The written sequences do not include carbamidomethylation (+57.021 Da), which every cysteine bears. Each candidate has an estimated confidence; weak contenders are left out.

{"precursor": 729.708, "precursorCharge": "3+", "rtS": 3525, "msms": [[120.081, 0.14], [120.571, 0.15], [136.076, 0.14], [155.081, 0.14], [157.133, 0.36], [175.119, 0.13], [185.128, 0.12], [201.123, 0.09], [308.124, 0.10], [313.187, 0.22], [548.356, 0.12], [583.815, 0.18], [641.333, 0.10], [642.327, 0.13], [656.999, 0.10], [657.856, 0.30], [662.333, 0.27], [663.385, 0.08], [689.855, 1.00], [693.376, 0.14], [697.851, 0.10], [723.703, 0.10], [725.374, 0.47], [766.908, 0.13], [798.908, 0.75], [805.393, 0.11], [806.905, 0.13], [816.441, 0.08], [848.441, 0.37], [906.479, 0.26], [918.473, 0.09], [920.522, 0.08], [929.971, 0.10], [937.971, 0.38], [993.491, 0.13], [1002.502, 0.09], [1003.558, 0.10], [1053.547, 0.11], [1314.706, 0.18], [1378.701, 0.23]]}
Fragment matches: no ion series assigned
Leading candidate: no peptide assigned

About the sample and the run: The sample under study is from Caenorhabditis elegans. The study asks how the C. elegans dosage compensation condensin IDC is recruited to the X chromosomes and identifies SDC-3 as an adaptor binding the DPY-27 elbow. Purified recombinant condensin IDC subcomplexes and SDC-3 fragments were cross-linked with BS3 and analysed by cross-linking mass spectrometry to support cryo-EM structural modelling. Experimental condition: treatment: BS3 cross-linking; dose: 0.5 mM BS3; extract: in-gel trypsin digest of cross-linked bands. Cleaved with trypsin. The experiment used Orbitrap Ascend as its mass spectrometer.